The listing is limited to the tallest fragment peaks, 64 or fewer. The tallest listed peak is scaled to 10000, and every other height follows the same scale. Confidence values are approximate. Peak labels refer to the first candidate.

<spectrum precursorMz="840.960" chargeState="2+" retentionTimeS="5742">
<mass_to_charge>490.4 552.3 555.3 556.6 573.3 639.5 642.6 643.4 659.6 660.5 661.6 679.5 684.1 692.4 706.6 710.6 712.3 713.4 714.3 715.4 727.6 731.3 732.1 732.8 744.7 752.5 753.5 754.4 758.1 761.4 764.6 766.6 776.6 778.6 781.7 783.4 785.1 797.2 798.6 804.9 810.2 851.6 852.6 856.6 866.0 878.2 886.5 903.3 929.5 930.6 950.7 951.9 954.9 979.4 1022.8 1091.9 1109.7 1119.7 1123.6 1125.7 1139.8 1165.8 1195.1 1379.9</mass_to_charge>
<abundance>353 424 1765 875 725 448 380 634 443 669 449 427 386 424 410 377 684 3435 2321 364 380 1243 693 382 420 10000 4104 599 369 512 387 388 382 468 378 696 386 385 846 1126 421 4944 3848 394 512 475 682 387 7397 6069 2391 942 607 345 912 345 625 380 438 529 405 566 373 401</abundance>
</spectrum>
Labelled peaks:
- 752.5: y8
- 851.6: y9
- 950.7: y10
- 573.3: b6
- 660.5: b7
- 731.3: b8
- 929.5: b10
- 1123.6: b12
- 555.3: b6-18
- 713.4: b8-18
- 753.5: y8 iso1
- 951.9: y10 iso1
Best candidate: [Acetyl]-AAAMSVSAVVPPAAAVAR
Match confidence: probable, 90%
Alternatives: none close
Modified residues: acetylation on the N-terminus
Formula: C73H125N21O22S
Matched intensity: 51%
Bond coverage: 6 of 17
Measured neutral mass: 1679.905 Da
Order not fixed by the main ion series: A1-V6, A13-R18

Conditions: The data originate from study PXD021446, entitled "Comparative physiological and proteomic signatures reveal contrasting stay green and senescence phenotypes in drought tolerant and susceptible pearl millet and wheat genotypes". Species listed for the study: Triticum aestivum and [Pennisetum] glaucum subsp. monodii. Sample conditions: extract: total protein, SDS-PAGE pre-fractionated, in-gel tryptic digest. Enzyme: trypsin. Instrument: LTQ Orbitrap Elite, CID. Fragment masses are of low resolution, good to about 0.5 m/z.